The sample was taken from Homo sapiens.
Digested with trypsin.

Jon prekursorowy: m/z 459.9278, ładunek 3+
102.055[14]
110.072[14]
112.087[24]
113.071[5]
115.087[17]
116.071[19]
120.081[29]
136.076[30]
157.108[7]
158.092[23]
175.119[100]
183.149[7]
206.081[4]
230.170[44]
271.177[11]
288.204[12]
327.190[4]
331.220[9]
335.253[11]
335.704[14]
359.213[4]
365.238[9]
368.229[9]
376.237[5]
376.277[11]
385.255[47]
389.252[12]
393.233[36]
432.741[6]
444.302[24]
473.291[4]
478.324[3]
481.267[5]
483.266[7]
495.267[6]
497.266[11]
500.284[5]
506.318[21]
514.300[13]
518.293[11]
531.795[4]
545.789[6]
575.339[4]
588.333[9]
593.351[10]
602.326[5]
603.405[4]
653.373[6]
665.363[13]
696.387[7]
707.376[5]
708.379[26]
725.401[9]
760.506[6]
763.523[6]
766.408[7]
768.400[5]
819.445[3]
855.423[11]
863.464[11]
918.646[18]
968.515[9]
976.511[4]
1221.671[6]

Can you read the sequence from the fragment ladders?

For precursor m/z 459.9278 and charge 3+: neutral mass 1376.762 Da.

y-ion ladder, read starting at the C-terminus, from H2O plus a proton (19.018):
y1 175.119: +156.101 = R
y2 288.204: +113.085 = L/I
y3 389.252: +101.048 = T
y4 518.293: +129.041 = E
y5 665.363: +147.070 = F
y6 766.408: +101.045 = T
y7 863.464: +97.056 = P
Beyond the last y ion, up to the whole peptide (MH+): 514.30 = a gap (could be E + R, or V + W, after taking off the terminal +229.16, in either order)

Together the steps give (514.30 Da)PTFETLR, with each open stretch written as its mass. L = Leu or Ile.

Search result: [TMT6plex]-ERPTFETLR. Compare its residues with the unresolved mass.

- [TMT6plex]-ER: calculated 514.307, observed 514.30
The whole peptide comes to 1376.762 Da, against 1376.762 measured.

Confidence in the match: 99%
Ion assignments:
| m/z | ion |
|---|---|
| 175.119 | y1 |
| 230.170 | tag ion |
| 120.081 | immonium F |
| 112.087 | immonium R-NH3 |
| 158.092 | y1-NH3 |
| 102.055 | immonium E |
| 665.363 | y5 |
| 389.252 | y3 |
| 288.204 | y2 |
| 518.293 | y4 |
| 863.464 | y7 |
| 271.177 | y2-NH3 |
| 331.220 | a1 |
| 157.108 | y1-H2O |
| 696.387 | b4-NH3 |
| 766.408 | y6 |
| 495.267 | b6++ |
| 545.789 | b7++ |
| 500.284 | y4-H2O |
| 359.213 | b1 |